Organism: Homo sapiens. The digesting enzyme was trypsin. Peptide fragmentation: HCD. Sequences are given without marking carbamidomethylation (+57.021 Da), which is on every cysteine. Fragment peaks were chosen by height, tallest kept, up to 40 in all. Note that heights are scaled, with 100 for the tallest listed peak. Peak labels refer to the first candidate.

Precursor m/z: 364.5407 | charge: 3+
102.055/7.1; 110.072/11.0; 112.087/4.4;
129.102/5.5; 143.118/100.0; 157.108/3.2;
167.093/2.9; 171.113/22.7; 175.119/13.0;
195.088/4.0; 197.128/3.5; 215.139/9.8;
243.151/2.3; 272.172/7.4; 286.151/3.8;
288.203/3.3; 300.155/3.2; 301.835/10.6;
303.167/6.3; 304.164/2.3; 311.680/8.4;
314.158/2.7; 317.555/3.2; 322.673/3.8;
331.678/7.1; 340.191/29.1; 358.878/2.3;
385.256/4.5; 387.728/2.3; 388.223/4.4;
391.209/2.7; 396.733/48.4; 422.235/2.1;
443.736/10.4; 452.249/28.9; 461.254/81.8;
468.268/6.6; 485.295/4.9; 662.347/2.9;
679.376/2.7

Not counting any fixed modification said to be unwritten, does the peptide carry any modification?
None to report.

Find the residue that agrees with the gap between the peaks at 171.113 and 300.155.
The match is glutamate (E): gap 129.042, residue mass 129.043.

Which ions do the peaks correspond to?
175.119 → y1 +R
272.172 → y2 +P
485.295 → y4 +GR
243.151 → y4^2+
311.680 → y5^2+ +H
679.376 → y6 +G
340.191 → y6^2+
396.733 → y7^2+ +L
461.254 → y8^2+ +E
171.113 → b2 +GL
300.155 → b3 +E
304.164 → b6^2+ +LGH
157.108 → y1-H2O
468.268 → y4-NH3
303.167 → y5-NH3^2+
662.347 → y6-NH3
331.678 → y6-NH3^2+
388.223 → y7-NH3^2+
452.249 → b5-H2O
143.118 → a2
167.093 → internal-GH-CO
195.088 → internal-GH
102.055 → imm. E
110.072 → imm. H
112.087 → imm. R-NH3

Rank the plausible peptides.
{"GLELGHGRPR": 0.99}

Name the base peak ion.
At m/z 143.118: a2, corresponding to the first 2 residues (GL), charge 1+, minus CO.

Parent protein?
Protein KRBA1 (KRBA1, A5PL33), residues 739 to 748.

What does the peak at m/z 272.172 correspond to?
What appears at m/z 272.172 is y2, namely the last 2 residues (PR), charge 1+.

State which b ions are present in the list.
b2, b3 and b6.